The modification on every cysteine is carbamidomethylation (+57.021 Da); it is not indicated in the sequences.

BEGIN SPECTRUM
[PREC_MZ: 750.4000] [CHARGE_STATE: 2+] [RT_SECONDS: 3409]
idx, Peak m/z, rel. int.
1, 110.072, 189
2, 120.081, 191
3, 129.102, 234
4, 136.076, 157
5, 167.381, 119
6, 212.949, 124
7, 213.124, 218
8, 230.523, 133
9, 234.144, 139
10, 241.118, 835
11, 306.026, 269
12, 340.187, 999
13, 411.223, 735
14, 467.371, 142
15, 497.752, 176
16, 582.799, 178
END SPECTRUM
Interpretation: [Delta:H(2)C(2)]-VDVAVNCAGIAVASK - toss-up, 40%; alternatively none of these - toss-up, 60%
Neutral mass: 1498.785 Da
Labelled peaks:
129.102  y1-H2O
213.124  a2
234.144  y2
241.118  b2
340.187  b3
411.223  b4

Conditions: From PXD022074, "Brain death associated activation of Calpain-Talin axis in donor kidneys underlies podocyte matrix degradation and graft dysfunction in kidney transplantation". Sample species: Homo sapiens. The sample: run type: fraction series; material: kidney cortex biopsy, pooled; fraction: gel slice 19. Cleaved with trypsin. MS instrument: Q Exactive HF.